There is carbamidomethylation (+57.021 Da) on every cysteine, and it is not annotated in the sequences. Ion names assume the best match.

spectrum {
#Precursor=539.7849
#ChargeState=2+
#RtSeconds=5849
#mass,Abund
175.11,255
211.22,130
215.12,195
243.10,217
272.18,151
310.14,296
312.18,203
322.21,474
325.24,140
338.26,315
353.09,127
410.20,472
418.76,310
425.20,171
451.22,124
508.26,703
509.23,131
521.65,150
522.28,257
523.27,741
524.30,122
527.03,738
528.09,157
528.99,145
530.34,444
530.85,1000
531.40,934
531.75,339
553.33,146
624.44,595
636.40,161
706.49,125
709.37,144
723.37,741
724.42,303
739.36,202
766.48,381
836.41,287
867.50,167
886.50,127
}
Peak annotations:
| m/z | ion |
|---|---|
| 175.11 | y1 +R |
| 322.21 | y2 +F |
| 508.26 | y3 +W |
| 636.40 | y4 +Q |
| 723.37 | y5 +S |
| 836.41 | y6 +I |
| 418.76 | y6^2+ |
| 243.10 | b2 +EL |
| 338.26 | b3-18 |
| 425.20 | b4-18 |
| 553.33 | b5-18 |
| 739.36 | b6-18 |
| 886.50 | b7-18 |
| 215.12 | a2 |
| 530.85 | prec-18^2+ |
| 509.23 | y3 isotope |
| 724.42 | y5 isotope |
Proposed peptide: ELISQWFR
Est. probability: 99%
Modified residues: none | Molecular formula: C51H75N13O13 | Mass error: -5.1 ppm | Explained intensity: 45% | Backbone bonds with an ion: 6 of 7 | Protein's organism: Prymnesium parvum | Precursor neutral mass: 1077.555 Da

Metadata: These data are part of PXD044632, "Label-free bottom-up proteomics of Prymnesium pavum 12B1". Organism(s): Prymnesium parvum. Experimental condition: strain: 12B1; material: lyophilized cell pellet; extract: tryptic peptides (urea/SDS lysate). The peptides result from digestion with trypsin. MS2 spectra: CID, acquired on Orbitrap Fusion. Fragment m/z values are accurate only to about 0.5.